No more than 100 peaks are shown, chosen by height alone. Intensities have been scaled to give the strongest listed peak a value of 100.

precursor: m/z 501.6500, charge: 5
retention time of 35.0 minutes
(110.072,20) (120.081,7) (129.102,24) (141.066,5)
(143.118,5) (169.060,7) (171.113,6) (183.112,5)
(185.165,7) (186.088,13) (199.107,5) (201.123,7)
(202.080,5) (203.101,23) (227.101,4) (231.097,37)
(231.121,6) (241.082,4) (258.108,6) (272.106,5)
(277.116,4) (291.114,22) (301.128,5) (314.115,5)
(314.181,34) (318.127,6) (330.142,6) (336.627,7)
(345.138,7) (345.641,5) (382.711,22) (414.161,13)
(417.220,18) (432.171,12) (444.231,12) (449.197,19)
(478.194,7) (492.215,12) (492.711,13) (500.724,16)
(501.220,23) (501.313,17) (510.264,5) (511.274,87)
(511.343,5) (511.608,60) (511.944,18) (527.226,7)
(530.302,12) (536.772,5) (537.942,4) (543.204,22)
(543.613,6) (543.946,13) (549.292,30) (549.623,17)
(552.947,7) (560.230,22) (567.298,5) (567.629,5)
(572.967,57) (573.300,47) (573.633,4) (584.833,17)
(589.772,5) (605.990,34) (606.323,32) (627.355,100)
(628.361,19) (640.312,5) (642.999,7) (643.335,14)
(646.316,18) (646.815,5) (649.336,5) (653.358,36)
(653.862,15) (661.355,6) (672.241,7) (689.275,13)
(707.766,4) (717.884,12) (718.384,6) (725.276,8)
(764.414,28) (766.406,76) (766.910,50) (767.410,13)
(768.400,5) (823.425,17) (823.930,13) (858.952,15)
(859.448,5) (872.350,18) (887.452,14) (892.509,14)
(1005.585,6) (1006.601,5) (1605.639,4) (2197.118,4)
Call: TESNQEVANPEHYIKHPLQNR
Posterior probability: 99%
PTMs: none
Molecular formula: C107H166N34O36
Theoretical neutral mass: 2503.2204 Da
Matched intensity: 74%
Bond coverage: 17 of 20
Protein's organism: Homo sapiens
Precursor neutral mass: 2503.214 Da
Assignments: y_5 627.355 | y_12(3+) 511.274 | y_12(2+) 766.406 | y_12(3+) M+1 511.608 | y_14(3+) 572.967 | y_12(2+) M+1 766.910 | y_14(3+) M+1 573.300 | b_2 231.097 | y_10(2+) 653.358 | y_15(3+) 605.990 | y_5(2+) 314.181 | y_15(3+) M+1 606.323 | y_13(3+) 549.292 | y_6 764.414 | a_2 203.101 | b_5-NH3 543.204 | b_5 560.230 | y_6(2+) 382.711 | immonium H 110.072 | y_5 M+1 628.361 | y_3 417.220 | y_12(3+) M+2 511.944 | y_9(2+) 584.833 | y_13(3+) M+1 549.623 | y_13(2+) 823.425 | y_10(2+) M+1 653.862 | y_14(2+) 858.952 | y_7 892.509 | y_13(2+) M+1 823.930 | y_12(2+) M+2 767.410 | b_4-H2O 414.161 | internal AN 186.088 | b_6 689.275 | y_4 530.302 | y_11(2+) 717.884 | b_4 432.171 | b_6-NH3 672.241 | internal PEHY 527.226 | internal VA 171.113 | b_3 318.127 | internal SNQ 330.142 | internal QE 258.108 | y_8 1005.585 | y_11(2+) M+1 718.384 | y_14(2+) M+1 859.448 | internal VA-CO 143.118 | internal PEHYIK 768.400 | internal PEHYI 640.312 | internal SN 202.080 | internal HY 301.128 | internal PE-CO 199.107 | y_14(3+) M+2 573.633 | internal PE 227.101

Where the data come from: The sample originates from Homo sapiens. Proteolytic enzyme: trypsin. Fragmentation technique: HCD.